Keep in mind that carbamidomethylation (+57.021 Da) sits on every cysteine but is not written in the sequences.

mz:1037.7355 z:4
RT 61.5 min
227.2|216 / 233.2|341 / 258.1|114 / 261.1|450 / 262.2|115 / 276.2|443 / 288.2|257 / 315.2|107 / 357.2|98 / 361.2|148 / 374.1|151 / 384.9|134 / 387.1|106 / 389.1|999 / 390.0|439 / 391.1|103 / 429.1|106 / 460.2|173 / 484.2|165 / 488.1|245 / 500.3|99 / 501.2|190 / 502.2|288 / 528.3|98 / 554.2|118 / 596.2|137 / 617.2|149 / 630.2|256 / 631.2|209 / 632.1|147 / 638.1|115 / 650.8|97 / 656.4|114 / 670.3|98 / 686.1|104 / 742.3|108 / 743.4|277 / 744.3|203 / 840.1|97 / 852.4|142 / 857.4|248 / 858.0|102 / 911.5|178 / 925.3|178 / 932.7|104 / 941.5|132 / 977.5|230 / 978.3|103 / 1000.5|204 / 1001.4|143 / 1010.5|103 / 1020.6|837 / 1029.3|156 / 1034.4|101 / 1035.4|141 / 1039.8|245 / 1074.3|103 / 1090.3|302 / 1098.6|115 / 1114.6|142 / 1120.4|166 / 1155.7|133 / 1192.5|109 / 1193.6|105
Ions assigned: 227.2 [b2] | 261.1 [y3] | 429.1 [b4] | 656.4 [y6] | 743.4 [y7] | 941.5 [y8] | 1034.4 [y18^2+] | 1098.6 [y19^2+ or b18^2+]
Rank 1: LLSDWEGDWQSVYPYLQDGTLDEVFSYK(but)SEHEGGK
Probability: 40%
Not ruled out: something else (60%)
Observed mass: 4146.913 Da

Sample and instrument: The specimen is from Bacillus subtilis subsp. subtilis NCIB 3610 = ATCC 6051 = DSM 10. Digest: trypsin. Precursors were fragmented using HCD. MS2 resolution: low (0.5 m/z tolerance).